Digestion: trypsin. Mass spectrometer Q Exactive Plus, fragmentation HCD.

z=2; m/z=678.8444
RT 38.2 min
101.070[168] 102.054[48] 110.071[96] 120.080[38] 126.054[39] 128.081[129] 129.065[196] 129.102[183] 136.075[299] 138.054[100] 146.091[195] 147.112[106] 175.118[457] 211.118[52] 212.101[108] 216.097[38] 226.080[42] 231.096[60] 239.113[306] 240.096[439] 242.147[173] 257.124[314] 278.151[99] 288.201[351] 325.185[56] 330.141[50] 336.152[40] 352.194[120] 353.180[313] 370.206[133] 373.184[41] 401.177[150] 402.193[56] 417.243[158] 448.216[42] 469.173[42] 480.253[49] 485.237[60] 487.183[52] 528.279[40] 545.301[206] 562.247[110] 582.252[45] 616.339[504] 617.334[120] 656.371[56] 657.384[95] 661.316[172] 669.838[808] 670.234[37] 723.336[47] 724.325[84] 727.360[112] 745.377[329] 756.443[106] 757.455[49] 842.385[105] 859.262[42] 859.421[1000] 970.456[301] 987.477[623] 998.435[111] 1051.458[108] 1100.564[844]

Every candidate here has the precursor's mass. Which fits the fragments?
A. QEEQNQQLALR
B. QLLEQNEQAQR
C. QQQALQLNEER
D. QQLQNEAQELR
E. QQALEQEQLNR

D, which is QQLQNEAQELR.

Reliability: 99%
Fragment matches: 175.118 (y1), 288.201 (y2), 417.243 (y3), 545.301 (y4), 616.339 (y5), 745.377 (y6), 859.421 (y7), 987.477 (y8), 1100.564 (y9), 257.124 (b2), 370.206 (b3), 528.279 (y4-NH3), 727.360 (y6-H2O), 842.385 (y7-NH3), 970.456 (y8-NH3), 485.237 (y8-H2O^2+), 239.113 (b2-H2O), 240.096 (b2-NH3), 352.194 (b3-H2O), 353.180 (b3-NH3), 480.253 (b4-H2O), 723.336 (b6-H2O), 724.325 (b6-NH3), 101.070 (a1), 669.838 (precursor-H2O^2+), 242.147 (internal QL), 102.054 (imm E)